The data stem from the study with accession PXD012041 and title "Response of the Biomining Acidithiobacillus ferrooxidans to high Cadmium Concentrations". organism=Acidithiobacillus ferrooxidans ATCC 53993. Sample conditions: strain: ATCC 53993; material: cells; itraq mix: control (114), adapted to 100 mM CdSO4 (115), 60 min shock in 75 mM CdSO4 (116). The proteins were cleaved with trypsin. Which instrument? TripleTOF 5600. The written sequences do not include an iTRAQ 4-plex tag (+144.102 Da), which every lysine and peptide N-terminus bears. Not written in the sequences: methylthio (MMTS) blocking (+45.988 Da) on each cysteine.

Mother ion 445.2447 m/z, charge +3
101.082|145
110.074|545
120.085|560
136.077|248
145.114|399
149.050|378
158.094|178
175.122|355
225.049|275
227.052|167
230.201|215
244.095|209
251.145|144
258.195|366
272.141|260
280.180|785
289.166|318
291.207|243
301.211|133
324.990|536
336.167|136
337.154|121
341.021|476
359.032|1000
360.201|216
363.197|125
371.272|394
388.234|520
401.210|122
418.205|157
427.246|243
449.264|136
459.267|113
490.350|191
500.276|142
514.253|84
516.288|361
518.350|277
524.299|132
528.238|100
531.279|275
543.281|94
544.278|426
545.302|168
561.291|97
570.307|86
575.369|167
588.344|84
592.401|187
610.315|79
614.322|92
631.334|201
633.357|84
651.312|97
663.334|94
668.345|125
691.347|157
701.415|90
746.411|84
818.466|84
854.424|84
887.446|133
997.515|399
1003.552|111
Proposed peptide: LLFGQDQVNR
Certainty: 99%
Other possibilities: -
Modifications: only the fixed ones; Calculated monoisotopic mass: 1332.7272 Da; Error: -11.2 ppm; Matched intensity: 28%; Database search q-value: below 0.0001
Peak labels: {"175.122": "y1", "289.166": "y2", "388.234": "y3", "516.288": "y4", "258.195": "b1", "371.272": "b2", "518.350": "b3", "575.369": "b4", "818.466": "b6", "158.094": "y1-NH3", "272.141": "y2-NH3", "230.201": "a1", "490.350": "a3", "120.085": "immonium F"}